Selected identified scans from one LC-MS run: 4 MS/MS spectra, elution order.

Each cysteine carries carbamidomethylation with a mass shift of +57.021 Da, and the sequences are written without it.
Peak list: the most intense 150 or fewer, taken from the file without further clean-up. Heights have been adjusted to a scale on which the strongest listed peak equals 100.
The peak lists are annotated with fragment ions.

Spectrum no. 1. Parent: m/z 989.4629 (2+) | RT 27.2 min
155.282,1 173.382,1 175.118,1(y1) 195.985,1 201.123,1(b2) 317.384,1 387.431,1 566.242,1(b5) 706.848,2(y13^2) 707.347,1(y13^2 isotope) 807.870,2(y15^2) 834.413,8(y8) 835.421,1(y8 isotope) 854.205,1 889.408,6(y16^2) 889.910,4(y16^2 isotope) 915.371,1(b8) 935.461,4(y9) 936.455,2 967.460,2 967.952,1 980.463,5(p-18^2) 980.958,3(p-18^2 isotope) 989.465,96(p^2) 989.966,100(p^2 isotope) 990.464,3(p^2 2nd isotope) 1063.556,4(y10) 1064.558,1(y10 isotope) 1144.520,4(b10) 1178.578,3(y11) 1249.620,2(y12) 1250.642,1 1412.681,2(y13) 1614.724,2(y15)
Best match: TVYSDYADKTPTGGFAER (prob. 0.99)
Monoisotopic mass: 1976.9116 Da
Precursor mass error: -0.2 ppm

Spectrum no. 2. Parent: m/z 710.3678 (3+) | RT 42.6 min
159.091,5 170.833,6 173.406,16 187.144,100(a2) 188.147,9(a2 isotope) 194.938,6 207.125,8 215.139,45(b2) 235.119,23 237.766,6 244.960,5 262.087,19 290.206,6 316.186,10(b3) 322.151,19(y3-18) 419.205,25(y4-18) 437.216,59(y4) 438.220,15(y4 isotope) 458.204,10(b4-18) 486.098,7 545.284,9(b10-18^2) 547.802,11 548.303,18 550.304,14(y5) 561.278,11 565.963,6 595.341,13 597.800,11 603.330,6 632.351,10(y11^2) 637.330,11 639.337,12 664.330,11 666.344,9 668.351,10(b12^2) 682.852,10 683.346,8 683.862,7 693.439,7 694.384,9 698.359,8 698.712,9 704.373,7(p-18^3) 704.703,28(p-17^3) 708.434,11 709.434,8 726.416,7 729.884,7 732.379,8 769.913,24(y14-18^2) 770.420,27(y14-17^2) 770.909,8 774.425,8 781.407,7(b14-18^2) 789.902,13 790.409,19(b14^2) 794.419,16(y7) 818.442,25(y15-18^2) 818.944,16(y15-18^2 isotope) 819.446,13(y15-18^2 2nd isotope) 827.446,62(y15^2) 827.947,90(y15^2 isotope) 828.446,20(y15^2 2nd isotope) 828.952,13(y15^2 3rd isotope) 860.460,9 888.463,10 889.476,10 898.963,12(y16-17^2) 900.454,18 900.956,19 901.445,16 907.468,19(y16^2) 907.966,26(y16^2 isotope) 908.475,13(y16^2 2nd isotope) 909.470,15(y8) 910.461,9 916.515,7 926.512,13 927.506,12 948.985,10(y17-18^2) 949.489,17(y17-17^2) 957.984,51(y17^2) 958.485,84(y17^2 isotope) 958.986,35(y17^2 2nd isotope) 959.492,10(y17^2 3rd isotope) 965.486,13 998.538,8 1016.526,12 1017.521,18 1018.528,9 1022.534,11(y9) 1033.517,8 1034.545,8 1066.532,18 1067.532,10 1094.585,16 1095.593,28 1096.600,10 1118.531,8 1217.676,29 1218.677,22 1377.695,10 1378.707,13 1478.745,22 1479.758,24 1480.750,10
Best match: TLTCPVGHLQLDMLLPHSP (prob. 0.90)
Monoisotopic mass: 2128.0809 Da
Precursor mass error: +0.3 ppm

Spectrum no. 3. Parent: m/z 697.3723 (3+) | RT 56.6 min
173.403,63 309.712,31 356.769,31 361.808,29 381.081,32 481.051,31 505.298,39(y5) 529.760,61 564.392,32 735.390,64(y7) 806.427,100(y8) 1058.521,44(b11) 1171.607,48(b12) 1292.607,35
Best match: TPGDDFALAIGILATESGITK (prob. 0.90)
Monoisotopic mass: 2089.0943 Da
Precursor mass error: +0.4 ppm

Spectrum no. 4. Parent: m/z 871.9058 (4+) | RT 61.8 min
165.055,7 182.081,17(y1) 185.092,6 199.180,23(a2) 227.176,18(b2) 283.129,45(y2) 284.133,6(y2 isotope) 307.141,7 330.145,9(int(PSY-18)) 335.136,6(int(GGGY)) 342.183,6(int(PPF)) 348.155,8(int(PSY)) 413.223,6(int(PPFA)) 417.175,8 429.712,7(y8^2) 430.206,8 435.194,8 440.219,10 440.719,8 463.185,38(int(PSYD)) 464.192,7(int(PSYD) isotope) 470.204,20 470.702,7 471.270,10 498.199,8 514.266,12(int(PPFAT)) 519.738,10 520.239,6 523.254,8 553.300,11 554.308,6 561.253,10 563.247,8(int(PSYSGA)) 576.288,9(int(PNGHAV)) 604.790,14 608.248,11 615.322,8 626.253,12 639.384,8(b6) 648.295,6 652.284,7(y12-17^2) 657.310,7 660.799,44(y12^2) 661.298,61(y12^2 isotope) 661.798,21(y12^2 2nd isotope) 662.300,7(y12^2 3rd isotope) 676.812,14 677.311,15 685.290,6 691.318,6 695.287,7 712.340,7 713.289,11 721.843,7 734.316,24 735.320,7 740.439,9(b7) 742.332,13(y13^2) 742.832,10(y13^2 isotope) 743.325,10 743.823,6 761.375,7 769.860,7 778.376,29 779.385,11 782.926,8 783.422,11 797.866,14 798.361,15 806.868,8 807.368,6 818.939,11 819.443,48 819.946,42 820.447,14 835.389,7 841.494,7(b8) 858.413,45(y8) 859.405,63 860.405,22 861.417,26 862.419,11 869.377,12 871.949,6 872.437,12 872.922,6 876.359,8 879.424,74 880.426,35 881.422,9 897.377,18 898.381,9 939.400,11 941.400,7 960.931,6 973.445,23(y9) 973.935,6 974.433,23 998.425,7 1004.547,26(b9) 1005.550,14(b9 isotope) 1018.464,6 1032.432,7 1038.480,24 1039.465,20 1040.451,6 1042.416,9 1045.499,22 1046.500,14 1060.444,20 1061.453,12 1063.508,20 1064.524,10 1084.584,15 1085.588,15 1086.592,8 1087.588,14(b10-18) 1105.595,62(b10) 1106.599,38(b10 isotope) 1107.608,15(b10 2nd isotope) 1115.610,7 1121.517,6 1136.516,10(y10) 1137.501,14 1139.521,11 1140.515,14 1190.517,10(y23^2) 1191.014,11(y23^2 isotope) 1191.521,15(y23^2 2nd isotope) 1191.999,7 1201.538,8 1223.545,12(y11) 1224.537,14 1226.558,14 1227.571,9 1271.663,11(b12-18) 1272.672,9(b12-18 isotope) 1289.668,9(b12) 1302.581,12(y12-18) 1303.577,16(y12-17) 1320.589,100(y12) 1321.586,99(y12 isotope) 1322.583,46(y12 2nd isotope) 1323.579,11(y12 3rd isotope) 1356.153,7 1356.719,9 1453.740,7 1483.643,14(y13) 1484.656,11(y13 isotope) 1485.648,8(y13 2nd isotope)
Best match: LLPPFATTYTPSYSGAGGGYYPSYDPNGHAVTY (prob. 0.90)
Monoisotopic mass: 3483.5936 Da
Precursor mass error: +0.2 ppm

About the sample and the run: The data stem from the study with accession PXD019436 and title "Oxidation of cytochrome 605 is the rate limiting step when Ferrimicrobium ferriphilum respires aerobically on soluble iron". The sample under study is from Ferrimicrobium acidiphilum DSM 19497. Conditions of this sample: strain: DSM 19497; material: cells. The protein sample was treated with trypsin for digestion. Fragmentation: HCD; instrument: Orbitrap Fusion.